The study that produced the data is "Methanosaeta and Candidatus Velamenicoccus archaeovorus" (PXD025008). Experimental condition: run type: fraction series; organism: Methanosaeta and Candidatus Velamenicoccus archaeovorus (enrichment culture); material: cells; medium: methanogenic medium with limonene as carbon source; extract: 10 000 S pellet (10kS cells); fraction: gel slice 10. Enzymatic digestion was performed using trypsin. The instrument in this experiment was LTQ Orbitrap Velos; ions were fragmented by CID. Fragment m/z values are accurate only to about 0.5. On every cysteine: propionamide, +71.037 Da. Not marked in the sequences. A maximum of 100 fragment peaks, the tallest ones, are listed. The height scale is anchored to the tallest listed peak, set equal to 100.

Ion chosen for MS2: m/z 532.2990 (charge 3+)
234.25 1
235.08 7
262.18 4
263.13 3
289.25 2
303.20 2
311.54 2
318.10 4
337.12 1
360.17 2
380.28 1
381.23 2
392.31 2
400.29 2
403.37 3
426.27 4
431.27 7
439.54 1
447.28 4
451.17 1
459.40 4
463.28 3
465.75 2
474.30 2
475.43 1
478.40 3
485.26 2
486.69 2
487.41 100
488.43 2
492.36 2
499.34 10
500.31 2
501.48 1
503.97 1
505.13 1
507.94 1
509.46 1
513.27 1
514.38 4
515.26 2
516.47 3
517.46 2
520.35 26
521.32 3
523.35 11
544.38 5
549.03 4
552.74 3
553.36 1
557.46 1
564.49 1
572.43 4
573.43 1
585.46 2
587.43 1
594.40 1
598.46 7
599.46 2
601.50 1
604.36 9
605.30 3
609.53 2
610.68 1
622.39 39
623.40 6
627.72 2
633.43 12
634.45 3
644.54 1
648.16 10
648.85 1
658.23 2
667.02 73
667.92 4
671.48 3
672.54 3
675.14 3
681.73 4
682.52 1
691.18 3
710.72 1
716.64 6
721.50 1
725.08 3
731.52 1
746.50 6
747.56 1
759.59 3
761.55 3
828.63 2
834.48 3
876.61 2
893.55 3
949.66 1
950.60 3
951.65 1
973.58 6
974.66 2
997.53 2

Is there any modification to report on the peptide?
None to report.

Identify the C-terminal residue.
The residue is lysine (K).

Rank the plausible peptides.
PAVSAPVPDYVVPGVK
Est. probability: 0.99

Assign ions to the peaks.
  303.20 y3
  400.29 y4
  426.27 b5
  487.41 y9²⁺
  499.34 y5
  500.31 y5 iso1
  523.35 b6
  598.46 y6
  599.46 y6 iso1
  604.36 b7-H2O
  605.30 b7-H2O iso1
  622.39 b7
  623.40 b7 iso1
  725.08 b15²⁺
  761.55 y7
  834.48 b9
  973.58 y9
  974.66 y9 iso1

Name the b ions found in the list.
b5, b6, b7, b9 and b15.

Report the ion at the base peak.
The signal at m/z 487.41 is annotated y9²⁺: the last 9 residues (PDYVVPGVK), charge 2+.

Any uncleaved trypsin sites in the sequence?
None were missed.

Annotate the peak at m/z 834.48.
The identity of the m/z 834.48 peak is b9: the first 9 residues (PAVSAPVPD), charge 1+.